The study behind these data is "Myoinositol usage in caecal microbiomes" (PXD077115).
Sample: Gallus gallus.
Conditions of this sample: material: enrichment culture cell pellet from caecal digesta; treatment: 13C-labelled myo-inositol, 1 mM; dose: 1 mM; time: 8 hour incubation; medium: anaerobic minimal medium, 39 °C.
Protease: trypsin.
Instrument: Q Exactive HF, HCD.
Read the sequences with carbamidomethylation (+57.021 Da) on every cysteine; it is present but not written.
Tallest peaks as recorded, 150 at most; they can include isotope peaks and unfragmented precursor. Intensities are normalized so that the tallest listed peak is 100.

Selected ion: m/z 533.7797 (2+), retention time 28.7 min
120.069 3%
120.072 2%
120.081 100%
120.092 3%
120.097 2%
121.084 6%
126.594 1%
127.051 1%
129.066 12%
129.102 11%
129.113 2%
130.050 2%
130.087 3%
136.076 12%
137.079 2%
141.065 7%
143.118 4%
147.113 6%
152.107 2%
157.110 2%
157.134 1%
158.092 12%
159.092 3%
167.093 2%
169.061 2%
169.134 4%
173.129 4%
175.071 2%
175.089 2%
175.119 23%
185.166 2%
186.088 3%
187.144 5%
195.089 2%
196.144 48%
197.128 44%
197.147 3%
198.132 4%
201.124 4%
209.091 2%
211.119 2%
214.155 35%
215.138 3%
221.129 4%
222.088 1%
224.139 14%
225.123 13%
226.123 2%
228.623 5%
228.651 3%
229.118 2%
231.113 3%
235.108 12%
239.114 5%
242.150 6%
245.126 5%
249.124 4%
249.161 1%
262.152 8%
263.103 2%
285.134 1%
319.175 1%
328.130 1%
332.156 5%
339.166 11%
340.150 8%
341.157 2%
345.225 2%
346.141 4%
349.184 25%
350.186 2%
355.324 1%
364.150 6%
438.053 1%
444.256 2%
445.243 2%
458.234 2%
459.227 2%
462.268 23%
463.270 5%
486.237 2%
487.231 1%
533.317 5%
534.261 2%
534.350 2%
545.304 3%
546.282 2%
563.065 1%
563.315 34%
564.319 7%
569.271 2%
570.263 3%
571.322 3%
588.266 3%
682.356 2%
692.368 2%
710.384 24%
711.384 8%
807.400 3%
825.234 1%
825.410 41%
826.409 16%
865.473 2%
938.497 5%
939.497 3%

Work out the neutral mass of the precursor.
The calculation (m/z − 1.00728) × 2 returns 1065.545 Da.

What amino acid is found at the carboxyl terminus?
Residue: arginine (R).

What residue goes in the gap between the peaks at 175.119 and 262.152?
The two peaks differ by 87.033; this matches serine (S), residue mass 87.032.

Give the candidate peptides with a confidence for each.
QLDFTLSSR [99%]

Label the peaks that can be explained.
120.081: F immonium, 121.084: F immonium+i, 129.113: R immonium, 157.110: y1-H2O, 158.092: y1-NH3, 173.129: LS-CO internal, 175.071: SS internal, 175.119: y1, 187.144: TL-CO internal, 197.128: TL-H2O internal, 198.132: TL-H2O internal+i, 201.124: LS internal, 214.155: a2, 215.138: TL internal, 221.129: FT-CO internal, 224.139: b2-H2O, 225.123: b2-NH3, 229.118: LD internal, 231.113: FT-H2O internal, 235.108: DF-CO internal, 242.150: b2, 245.126: y2-NH3, 249.124: FT internal, 262.152: y2, 263.103: DF internal, 332.156: y3-NH3, 339.166: b3-H2O, 340.150: b3-NH3, 341.157: b3-NH3+i, 346.141: DFT-H2O internal, 349.184: y3, 350.186: y3+i, 364.150: DFT internal, 444.256: y4-H2O, 445.243: y4-NH3, 462.268: y4, 463.270: y4+i, 486.237: b4-H2O, 545.304: y5-H2O, 563.315: y5, 564.319: y5+i, 588.266: b5-NH3, 692.368: y6-H2O, 710.384: y6, 711.384: y6+i, 807.400: y7-H2O, 825.410: y7, 826.409: y7+i, 938.497: y8, 939.497: y8+i

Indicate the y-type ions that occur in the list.
y1, y2, y3, y4, y5, y6, y7 and y8.

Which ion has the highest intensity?
Ion F immonium is the peak at m/z 120.081: the immonium ion of phenylalanine.

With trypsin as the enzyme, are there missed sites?
None.

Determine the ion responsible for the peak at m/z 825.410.
m/z: 825.410 | Ion: y7 | Description: the last 7 residues (DFTLSSR), charge 1+